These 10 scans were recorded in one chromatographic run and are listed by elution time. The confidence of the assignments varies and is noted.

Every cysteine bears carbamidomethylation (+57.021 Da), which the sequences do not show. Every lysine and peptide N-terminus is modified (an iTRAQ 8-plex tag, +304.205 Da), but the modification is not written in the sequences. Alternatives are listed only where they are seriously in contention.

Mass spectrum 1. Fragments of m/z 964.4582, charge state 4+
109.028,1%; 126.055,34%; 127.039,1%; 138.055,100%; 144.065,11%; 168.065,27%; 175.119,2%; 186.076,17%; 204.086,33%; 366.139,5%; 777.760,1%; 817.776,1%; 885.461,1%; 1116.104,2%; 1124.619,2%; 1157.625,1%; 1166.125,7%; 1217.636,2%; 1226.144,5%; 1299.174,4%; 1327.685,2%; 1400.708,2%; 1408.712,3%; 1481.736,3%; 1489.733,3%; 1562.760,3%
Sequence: no peptide assigned

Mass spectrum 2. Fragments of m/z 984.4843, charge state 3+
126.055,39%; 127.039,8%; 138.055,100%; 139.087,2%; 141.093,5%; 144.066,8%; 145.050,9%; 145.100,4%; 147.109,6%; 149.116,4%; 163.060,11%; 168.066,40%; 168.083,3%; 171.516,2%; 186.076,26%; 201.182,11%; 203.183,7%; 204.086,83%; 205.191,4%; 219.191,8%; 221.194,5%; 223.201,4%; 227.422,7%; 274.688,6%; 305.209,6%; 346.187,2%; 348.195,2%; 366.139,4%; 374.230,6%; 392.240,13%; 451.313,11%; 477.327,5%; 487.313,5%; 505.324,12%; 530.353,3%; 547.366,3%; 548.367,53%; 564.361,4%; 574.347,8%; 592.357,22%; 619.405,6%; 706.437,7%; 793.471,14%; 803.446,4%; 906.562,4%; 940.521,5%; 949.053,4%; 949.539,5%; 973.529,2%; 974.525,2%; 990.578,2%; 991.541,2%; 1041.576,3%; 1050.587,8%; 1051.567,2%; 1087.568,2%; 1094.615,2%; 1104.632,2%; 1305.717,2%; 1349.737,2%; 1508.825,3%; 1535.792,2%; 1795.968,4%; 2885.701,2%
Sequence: SLSPN[Glycan:HexNAc2Hex4]STISSAPK (0.90)
Peak annotations: 451.313 = y1 | 548.367 = y2 | 274.688 = y2++ | 619.405 = y3 | 706.437 = y4 | 793.471 = y5 | 906.562 = y6 | 1094.615 = y8 | 1305.717 = y10 | 392.240 = b1 | 505.324 = b2 | 592.357 = b3 | 803.446 = b5 | 991.541 = b7 | 1104.632 = b8 | 1349.737 = b11 | 990.578 = y7-NH3 | 487.313 = b2-H2O | 574.347 = b3-H2O | 973.529 = b7-H2O | 974.525 = b7-NH3 | 477.327 = a2 | 564.361 = a3 | 138.055 = ox HexNAc fragment | 144.066 = ox HexNAc fragment | 168.066 = ox HexNAc-2H2O | 186.076 = ox HexNAc-H2O | 204.086 = ox HexNAc | 366.139 = ox HexHexNAc | 949.053 = Y0++ | 1050.587 = Y1++ | 305.209 = cleaved tag

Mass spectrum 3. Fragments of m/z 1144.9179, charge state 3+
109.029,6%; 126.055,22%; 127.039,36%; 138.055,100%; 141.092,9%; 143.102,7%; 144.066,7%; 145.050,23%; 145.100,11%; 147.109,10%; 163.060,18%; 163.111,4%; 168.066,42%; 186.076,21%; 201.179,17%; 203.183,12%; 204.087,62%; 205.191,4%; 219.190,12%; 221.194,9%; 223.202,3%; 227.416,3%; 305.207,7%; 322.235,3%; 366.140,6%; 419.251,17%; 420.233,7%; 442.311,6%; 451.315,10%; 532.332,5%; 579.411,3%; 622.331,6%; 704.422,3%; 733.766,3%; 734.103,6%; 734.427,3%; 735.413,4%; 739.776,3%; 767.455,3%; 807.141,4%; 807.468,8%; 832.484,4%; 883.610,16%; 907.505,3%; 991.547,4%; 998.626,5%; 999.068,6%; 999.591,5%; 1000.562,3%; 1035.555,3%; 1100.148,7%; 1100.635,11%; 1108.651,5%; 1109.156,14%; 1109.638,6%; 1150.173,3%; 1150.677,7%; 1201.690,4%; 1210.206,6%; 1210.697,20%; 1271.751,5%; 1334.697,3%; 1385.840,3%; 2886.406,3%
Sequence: N[Glycan:HexNAc2Hex5]ITAQICIDKK (0.90)
Peak annotations: 451.315 = y1 | 883.610 = y2 | 442.311 = y2++ | 998.626 = y3 | 1271.751 = y5 | 419.251 = b1 | 532.332 = b2 | 704.422 = b4 | 832.484 = b5 | 138.055 = ox HexNAc fragment | 144.066 = ox HexNAc fragment | 168.066 = ox HexNAc-2H2O | 186.076 = ox HexNAc-H2O | 204.087 = ox HexNAc | 366.140 = ox HexHexNAc | 807.141 = Y1+++ | 1108.651 = Y0++ | 1210.206 = Y1++ | 807.468 = Y1+++ isotope

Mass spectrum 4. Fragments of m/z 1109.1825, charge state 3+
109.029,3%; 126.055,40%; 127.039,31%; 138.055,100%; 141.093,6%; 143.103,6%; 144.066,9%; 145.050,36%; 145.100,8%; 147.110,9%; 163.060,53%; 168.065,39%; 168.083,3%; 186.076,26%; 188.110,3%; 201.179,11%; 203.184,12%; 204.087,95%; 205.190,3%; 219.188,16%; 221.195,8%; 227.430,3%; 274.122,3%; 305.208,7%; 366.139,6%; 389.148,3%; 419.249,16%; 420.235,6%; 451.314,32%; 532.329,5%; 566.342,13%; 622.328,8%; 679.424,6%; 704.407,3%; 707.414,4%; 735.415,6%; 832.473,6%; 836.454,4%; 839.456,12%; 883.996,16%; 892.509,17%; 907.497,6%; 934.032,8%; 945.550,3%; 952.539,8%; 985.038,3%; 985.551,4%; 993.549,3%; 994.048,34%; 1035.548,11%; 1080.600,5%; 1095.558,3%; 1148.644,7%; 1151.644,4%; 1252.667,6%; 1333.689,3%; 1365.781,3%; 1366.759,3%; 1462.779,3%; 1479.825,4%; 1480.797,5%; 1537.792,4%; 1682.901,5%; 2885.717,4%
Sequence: N[Glycan:HexNAc2Hex7]ITAQICIDK as its M+1 isotope (0.90)
Peak annotations: 451.314 = y1 | 566.342 = y2 | 679.424 = y3 | 839.456 = y4 | 420.235 = y4++ | 952.539 = y5 | 1080.600 = y6 | 1151.644 = y7 | 1252.667 = y8 | 1365.781 = y9 | 419.249 = b1 | 532.329 = b2 | 832.473 = b5 | 945.550 = b6 | 1333.689 = b9 | 138.055 = ox HexNAc fragment | 144.066 = ox HexNAc fragment | 168.065 = ox HexNAc-2H2O | 186.076 = ox HexNAc-H2O | 204.087 = ox HexNAc | 366.139 = ox HexHexNAc | 892.509 = Y0++ | 994.048 = Y1++ | 274.122 = internal IC | 389.148 = internal CID | 305.208 = cleaved tag

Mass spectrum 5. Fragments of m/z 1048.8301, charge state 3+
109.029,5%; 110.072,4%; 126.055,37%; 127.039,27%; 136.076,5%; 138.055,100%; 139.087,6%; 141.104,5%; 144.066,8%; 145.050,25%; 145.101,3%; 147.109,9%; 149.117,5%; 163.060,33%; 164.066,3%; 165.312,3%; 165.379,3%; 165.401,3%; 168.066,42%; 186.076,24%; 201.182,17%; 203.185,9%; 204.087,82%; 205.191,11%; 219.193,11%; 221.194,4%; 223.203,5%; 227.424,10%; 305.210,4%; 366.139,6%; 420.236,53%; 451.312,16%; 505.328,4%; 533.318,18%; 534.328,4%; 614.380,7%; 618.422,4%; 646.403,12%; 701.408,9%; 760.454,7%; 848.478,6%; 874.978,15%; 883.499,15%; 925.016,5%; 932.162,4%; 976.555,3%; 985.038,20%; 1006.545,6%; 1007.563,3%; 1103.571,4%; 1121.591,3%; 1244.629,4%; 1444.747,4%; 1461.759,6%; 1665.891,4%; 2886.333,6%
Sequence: DILN[Glycan:HexNAc2Hex6]GTFSYK (0.90)
Peak annotations: 451.312 = y1 | 614.380 = y2 | 701.408 = y3 | 848.478 = y4 | 1006.545 = y6 | 420.236 = b1 | 533.318 = b2 | 646.403 = b3 | 760.454 = b4 | 1103.571 = y7-NH3 | 505.328 = a2 | 138.055 = ox HexNAc fragment | 144.066 = ox HexNAc fragment | 168.066 = ox HexNAc-2H2O | 186.076 = ox HexNAc-H2O | 204.087 = ox HexNAc | 366.139 = ox HexHexNAc | 883.499 = Y0++ | 985.038 = Y1++ | 136.076 = Y immonium | 305.210 = cleaved tag

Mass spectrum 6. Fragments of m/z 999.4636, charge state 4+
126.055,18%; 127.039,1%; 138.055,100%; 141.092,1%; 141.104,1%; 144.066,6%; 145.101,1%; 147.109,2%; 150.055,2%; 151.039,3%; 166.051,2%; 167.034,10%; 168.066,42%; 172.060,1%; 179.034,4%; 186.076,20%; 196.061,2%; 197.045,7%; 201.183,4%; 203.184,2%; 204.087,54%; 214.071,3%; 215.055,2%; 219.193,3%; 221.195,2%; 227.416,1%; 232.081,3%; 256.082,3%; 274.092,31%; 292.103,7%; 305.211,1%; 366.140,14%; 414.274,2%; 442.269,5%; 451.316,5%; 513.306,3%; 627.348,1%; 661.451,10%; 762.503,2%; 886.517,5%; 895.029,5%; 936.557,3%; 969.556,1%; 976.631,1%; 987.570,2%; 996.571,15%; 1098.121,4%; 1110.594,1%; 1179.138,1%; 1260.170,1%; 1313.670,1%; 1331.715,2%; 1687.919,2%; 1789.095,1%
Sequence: HAN[Glycan:HexNAc4Hex5NeuAc2]WTLTPLK as its M+1 isotope (0.90)
Peak annotations: 451.316 = y1 | 661.451 = y3 | 762.503 = y4 | 976.631 = y6 | 442.269 = b1 | 513.306 = b2 | 627.348 = b3 | 1110.594 = b7-H2O | 414.274 = a1 | 138.055 = ox HexNAc fragment | 144.066 = ox HexNAc fragment | 168.066 = ox HexNAc-2H2O | 186.076 = ox HexNAc-H2O | 204.087 = ox HexNAc | 274.092 = ox NeuAc-H2O | 292.103 = ox NeuAc | 366.140 = ox HexHexNAc | 895.029 = Y0++ | 996.571 = Y1++ | 1179.138 = Y3++ | 305.211 = cleaved tag

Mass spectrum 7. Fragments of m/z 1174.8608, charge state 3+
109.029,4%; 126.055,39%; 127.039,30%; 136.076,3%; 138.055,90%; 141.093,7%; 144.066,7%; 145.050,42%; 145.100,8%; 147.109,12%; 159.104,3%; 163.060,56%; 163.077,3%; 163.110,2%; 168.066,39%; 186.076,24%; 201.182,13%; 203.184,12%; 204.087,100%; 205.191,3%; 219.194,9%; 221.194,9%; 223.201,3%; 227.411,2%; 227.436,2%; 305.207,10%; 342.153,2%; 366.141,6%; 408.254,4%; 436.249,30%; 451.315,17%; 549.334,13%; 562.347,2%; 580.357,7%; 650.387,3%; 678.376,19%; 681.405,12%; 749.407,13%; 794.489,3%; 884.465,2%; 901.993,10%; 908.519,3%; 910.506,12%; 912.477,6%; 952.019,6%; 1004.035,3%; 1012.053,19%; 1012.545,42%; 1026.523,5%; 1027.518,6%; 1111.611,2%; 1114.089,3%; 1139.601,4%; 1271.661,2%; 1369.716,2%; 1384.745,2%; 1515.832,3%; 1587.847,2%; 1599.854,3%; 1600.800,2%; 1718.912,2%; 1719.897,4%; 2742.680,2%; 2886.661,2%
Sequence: MLEAYN[Glycan:HexNAc2Hex8]LTEK (0.90)
Peak annotations: 451.315 = y1 | 580.357 = y2 | 681.405 = y3 | 794.489 = y4 | 908.519 = y5 | 1271.661 = y8 | 1384.745 = y9 | 436.249 = b1 | 549.334 = b2 | 678.376 = b3 | 749.407 = b4 | 912.477 = b5 | 1026.523 = b6 | 1139.601 = b7 | 562.347 = y2-H2O | 408.254 = a1 | 650.387 = a3 | 1111.611 = a7 | 138.055 = ox HexNAc fragment | 144.066 = ox HexNAc fragment | 168.066 = ox HexNAc-2H2O | 186.076 = ox HexNAc-H2O | 204.087 = ox HexNAc | 366.141 = ox HexHexNAc | 910.506 = Y0++ | 1012.053 = Y1++ | 136.076 = Y immonium | 1027.518 = b6 isotope

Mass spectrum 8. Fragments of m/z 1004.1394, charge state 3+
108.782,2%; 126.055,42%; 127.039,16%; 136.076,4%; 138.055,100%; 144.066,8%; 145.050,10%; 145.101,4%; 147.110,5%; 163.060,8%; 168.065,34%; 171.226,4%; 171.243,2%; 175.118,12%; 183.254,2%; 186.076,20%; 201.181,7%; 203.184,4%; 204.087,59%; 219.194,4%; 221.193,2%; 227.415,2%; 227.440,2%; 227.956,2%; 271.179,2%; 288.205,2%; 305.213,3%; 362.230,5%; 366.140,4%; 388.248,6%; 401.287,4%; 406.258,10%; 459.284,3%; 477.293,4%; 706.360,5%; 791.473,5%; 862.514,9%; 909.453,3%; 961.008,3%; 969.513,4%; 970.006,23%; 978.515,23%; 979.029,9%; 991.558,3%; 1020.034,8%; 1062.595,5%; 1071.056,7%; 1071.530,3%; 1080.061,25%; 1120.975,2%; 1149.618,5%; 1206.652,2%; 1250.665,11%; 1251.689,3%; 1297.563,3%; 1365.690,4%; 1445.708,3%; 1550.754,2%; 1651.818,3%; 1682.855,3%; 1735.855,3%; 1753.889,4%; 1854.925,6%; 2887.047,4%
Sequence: TAN[Glycan:HexNAc2Hex4]DTSAEAYNLLLR (0.90)
Peak annotations: 175.118 = y1 | 288.205 = y2 | 401.287 = y3 | 791.473 = y6 | 862.514 = y7 | 991.558 = y8 | 1062.595 = y9 | 1149.618 = y10 | 1250.665 = y11 | 1365.690 = y12 | 1550.754 = y14 | 406.258 = b1 | 477.293 = b2 | 706.360 = b4 | 271.179 = y2-NH3 | 459.284 = b2-H2O | 1651.818 = b13-NH3 | 138.055 = ox HexNAc fragment | 144.066 = ox HexNAc fragment | 168.065 = ox HexNAc-2H2O | 186.076 = ox HexNAc-H2O | 204.087 = ox HexNAc | 366.140 = ox HexHexNAc | 978.515 = Y0++ | 1080.061 = Y1++ | 136.076 = Y immonium | 305.213 = cleaved tag

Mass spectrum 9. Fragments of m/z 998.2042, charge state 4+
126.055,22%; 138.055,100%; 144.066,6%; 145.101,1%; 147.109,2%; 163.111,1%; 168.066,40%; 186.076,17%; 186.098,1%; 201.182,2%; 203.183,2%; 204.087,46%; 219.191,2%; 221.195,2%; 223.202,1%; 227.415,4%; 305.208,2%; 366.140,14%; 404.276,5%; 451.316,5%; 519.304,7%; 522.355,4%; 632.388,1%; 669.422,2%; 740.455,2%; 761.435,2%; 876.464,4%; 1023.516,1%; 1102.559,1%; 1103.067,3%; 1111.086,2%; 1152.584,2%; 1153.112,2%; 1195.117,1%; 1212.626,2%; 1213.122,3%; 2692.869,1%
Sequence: VDLEDFENNTAFAK carrying about 1769 Da of N-glycan of unsettled composition (0.90)
Peak annotations: 451.316 = y1 | 522.355 = y2 | 669.422 = y3 | 740.455 = y4 | 404.276 = b1 | 519.304 = b2 | 632.388 = b3 | 761.435 = b4 | 876.464 = b5 | 1023.516 = b6 | 1152.584 = b7 | 138.055 = ox HexNAc fragment | 144.066 = ox HexNAc fragment | 168.066 = ox HexNAc-2H2O | 186.076 = ox HexNAc-H2O | 204.087 = ox HexNAc | 366.140 = ox HexHexNAc | 1111.086 = Y0++ | 1212.626 = Y1++ | 305.208 = cleaved tag | 1213.122 = Y1++ isotope

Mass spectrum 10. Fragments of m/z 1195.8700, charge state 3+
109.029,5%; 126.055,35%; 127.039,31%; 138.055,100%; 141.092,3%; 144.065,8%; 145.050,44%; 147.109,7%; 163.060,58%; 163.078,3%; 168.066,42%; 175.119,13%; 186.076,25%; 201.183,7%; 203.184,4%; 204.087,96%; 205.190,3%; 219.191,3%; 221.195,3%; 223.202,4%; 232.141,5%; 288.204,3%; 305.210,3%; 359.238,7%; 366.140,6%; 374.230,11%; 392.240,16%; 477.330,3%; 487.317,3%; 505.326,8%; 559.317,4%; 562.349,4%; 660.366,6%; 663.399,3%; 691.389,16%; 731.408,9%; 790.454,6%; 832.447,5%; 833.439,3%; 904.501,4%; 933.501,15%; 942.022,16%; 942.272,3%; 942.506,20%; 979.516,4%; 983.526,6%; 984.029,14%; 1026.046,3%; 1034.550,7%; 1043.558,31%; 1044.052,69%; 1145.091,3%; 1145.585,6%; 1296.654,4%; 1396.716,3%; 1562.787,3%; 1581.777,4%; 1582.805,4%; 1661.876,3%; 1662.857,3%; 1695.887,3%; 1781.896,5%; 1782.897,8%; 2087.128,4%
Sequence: SLGEVN[Glycan:HexNAc2Hex8]FTATAEALR (0.90)
Peak annotations: 175.119 = y1 | 288.204 = y2 | 359.238 = y3 | 559.317 = y5 | 660.366 = y6 | 731.408 = y7 | 832.447 = y8 | 979.516 = y9 | 392.240 = b1 | 505.326 = b2 | 562.349 = b3 | 691.389 = b4 | 790.454 = b5 | 904.501 = b6 | 487.317 = b2-H2O | 1034.550 = b7-NH3 | 477.330 = a2 | 663.399 = a4 | 138.055 = ox HexNAc fragment | 144.065 = ox HexNAc fragment | 168.066 = ox HexNAc-2H2O | 186.076 = ox HexNAc-H2O | 204.087 = ox HexNAc | 366.140 = ox HexHexNAc | 1043.558 = Y1++ | 1145.091 = Y2++ | 305.210 = cleaved tag | 1044.052 = Y1++ isotope | 1145.585 = Y2++ isotope

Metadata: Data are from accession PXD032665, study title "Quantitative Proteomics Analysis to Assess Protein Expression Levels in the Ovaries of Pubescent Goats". Taxonomy: Capra hircus. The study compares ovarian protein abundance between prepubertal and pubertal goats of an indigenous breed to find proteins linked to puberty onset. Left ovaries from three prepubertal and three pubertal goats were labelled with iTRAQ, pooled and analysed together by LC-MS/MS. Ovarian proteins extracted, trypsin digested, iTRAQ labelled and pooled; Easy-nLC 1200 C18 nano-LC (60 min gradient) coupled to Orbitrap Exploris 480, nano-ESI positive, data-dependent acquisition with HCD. Sample conditions: strain: Anhui white goat; material: ovary; itraq mix: prepubertal and pubertal ovaries. Peptides were generated by digestion with trypsin.